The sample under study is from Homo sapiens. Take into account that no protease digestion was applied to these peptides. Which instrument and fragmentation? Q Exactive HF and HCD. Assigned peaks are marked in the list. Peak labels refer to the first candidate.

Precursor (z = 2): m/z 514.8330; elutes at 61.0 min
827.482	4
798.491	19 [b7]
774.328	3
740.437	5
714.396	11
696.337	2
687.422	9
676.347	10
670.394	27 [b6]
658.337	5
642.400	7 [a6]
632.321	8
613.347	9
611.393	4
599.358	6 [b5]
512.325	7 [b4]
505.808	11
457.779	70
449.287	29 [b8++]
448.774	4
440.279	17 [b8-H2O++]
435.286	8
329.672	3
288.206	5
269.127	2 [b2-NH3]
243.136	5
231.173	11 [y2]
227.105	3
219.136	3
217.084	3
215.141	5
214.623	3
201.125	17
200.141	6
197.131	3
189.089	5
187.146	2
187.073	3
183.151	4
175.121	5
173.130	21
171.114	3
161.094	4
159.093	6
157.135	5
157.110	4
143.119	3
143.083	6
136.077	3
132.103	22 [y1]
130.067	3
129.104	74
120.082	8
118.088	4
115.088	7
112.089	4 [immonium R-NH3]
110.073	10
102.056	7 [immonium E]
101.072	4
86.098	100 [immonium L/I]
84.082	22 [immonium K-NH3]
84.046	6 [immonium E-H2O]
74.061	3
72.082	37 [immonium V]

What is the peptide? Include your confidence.
RELISAKVL
Match confidence: confident, 99%
Other possibilities: nothing close

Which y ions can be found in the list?
y1 and y2.